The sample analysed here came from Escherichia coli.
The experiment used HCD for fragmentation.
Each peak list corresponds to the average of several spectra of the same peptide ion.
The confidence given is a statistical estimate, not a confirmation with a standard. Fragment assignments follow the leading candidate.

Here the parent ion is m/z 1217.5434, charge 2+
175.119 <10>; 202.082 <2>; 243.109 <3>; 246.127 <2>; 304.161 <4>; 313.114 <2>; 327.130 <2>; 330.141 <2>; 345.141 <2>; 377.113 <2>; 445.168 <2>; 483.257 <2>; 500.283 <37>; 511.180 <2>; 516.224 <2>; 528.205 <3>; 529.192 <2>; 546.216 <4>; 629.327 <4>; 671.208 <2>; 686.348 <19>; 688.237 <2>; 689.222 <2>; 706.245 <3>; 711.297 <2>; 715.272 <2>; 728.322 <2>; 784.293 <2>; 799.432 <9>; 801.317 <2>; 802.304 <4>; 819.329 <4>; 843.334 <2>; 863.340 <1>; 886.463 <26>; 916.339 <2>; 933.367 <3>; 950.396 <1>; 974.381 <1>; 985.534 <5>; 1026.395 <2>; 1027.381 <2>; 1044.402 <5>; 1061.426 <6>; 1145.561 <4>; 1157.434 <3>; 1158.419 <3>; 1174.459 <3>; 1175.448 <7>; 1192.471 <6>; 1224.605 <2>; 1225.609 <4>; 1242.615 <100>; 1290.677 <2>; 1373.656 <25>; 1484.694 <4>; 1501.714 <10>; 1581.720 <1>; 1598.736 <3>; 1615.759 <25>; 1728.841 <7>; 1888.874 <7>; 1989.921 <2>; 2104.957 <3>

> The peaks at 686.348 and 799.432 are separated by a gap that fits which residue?
The gap is 113.084, which matches leucine or isoleucine (L/I), residue mass 113.084.

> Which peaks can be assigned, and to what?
[(1242.615, "y11"), (500.283, "y4"), (886.463, "y8"), (1615.759, "y14"), (1373.656, "y12"), (686.348, "y6"), (1501.714, "y13"), (175.119, "y1"), (799.432, "y7"), (1888.874, "y16"), (1175.448, "b10-NH3"), (1728.841, "y15"), (1192.471, "b10"), (1061.426, "b9"), (1044.402, "b9-NH3"), (985.534, "y9"), (1484.694, "y13-NH3"), (304.161, "y2"), (1145.561, "y10"), (546.216, "b5"), (802.304, "b7-NH3"), (629.327, "y5"), (819.329, "b7"), (243.109, "int NQ"), (1598.736, "y14-NH3"), (933.367, "b8"), (528.205, "b5-H2O"), (2104.957, "y18"), (1174.459, "b10-H2O"), (706.245, "b6"), (688.237, "b6-H2O"), (483.257, "y4-NH3"), (689.222, "b6-NH3"), (202.082, "b2"), (801.317, "b7-H2O"), (330.141, "b3"), (529.192, "b5-NH3"), (313.114, "b3-NH3"), (1224.605, "y11-H2O"), (916.339, "b8-NH3"), (1989.921, "y17"), (516.224, "int C[+57.0215]INQ"), (445.168, "b4"), (327.130, "int QN[+0.9840]T-H2O"), (377.113, "int N[+0.9840]TC[+57.0215]"), (345.141, "int QN[+0.9840]T")]

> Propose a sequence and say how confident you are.
1. SNQN[+0.9840]TC[+57.0215]INQMPC[+57.0215]VSLGEPVER (confidence 0.98)

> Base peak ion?
Assignment for m/z 1242.615: y11, i.e. the last 11 residues (PCVSLGEPVER), charge 1+.

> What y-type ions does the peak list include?
y1, y2, y4, y5, y6, y7, y8, y9, y10, y11, y12, y13, y14, y15, y16, y17 and y18.

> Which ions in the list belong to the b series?
b2, b3, b4, b5, b6, b7, b8, b9 and b10.